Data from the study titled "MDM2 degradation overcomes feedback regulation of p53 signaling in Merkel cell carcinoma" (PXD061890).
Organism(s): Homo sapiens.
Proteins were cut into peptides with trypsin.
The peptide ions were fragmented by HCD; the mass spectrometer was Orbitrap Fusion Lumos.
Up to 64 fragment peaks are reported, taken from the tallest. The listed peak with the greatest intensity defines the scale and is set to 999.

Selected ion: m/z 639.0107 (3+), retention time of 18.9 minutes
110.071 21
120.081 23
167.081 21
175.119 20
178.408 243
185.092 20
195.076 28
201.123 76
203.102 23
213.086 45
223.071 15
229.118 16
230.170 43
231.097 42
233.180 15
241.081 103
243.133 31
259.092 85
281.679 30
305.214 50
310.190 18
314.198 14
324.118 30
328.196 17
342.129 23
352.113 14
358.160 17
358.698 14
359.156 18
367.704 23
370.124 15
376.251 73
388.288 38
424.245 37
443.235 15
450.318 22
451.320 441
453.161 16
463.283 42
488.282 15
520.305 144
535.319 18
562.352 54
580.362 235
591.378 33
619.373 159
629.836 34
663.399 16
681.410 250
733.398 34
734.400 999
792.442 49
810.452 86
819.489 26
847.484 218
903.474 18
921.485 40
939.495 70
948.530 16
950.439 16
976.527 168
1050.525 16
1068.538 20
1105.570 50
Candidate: (tmtpro)-ASGVDIEEETEK(tmtpro) (prob. 0.99)
Formula: C69[13C]14H137N15[15N]4O31
Precursor error: +1.2 ppm
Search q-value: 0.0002
Source protein: NFX1-type zinc finger-containing protein 1 (ZNFX1, Q9P2E3)
Location: 282-293
Organism: Homo sapiens
Precursor neutral mass: 1914.010 Da
Stretches of unproven order: none
Annotated peaks: 201.123 int. DI-CO | 203.102 int. ET-CO | 213.086 int. ET-H2O | 229.118 int. DI | 231.097 int. ET | 241.081 int. EE-H2O | 243.133 int. IE | 259.092 int. EE | 281.679 y(2)-H2O^2 | 305.214 whole tag | 358.160 int. DIE | 359.156 int. SGVD | 376.251 b(1) | 451.320 y(1) | 463.283 b(2) | 520.305 b(3) | 562.352 y(2)-H2O | 580.362 y(2) | 591.378 a(4) | 619.373 b(4) | 663.399 y(3)-H2O | 681.410 y(3) | 734.400 b(5) | 792.442 y(4)-H2O | 810.452 y(4) | 819.489 a(6) | 847.484 b(6) | 921.485 y(5)-H2O | 939.495 y(5) | 948.530 a(7) | 976.527 b(7) | 1050.525 y(6)-H2O | 1068.538 y(6) | 1105.570 b(8)